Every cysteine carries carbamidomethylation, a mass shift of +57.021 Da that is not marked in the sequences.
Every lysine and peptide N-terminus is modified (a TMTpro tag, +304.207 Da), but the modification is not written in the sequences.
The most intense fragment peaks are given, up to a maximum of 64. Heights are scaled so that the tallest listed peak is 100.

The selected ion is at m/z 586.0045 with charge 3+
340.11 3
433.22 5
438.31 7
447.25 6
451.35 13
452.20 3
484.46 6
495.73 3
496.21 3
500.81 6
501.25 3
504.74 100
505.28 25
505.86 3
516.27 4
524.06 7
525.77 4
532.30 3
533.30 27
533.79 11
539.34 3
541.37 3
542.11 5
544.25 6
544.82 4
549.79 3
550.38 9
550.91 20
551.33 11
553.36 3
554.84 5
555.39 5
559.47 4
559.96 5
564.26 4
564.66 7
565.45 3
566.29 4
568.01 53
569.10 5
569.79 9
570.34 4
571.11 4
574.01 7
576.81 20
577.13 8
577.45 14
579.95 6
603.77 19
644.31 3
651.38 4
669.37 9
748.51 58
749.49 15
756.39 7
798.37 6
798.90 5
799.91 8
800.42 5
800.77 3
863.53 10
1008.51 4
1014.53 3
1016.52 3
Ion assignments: 451.35 (y1 +K), 748.51 (y4 +PSL), 863.53 (y5 +D), 500.81 (y6(2+) +H), 669.37 (b3 +HQV), 756.39 (b4 +S), 447.25 (b5(2+) +H), 1008.51 (b6 +D), 504.74 (b6(2+)), 452.20 (y1 iso1), 749.49 (y4 iso1)
Interpretation: HQVSHDPSLK (confidence 99%)
PTMs: only the fixed ones; Theoretical neutral mass: 1754.9925 Da; Precursor mass error: -0.5 ppm; Intensity explained: 36%; From protein: Pup ligase PafA-like protein (KY5_1449c, A0A291Q4P5); Location: 288-297; Peptide ends: one end was not made by the enzyme; Stretches of unproven order: H1-V3, P7-L9

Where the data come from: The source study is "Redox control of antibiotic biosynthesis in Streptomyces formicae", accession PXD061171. The origin of the sample is Streptomyces formicae. The sample: material: whole-cell biomass; medium: SFM agar; time: 5 days growth. The peptides come from proteins digested with trypsin. Instrument used: Orbitrap Eclipse. Fragmentation used: CID. Low-resolution MS/MS; allow 0.5 m/z on fragment masses.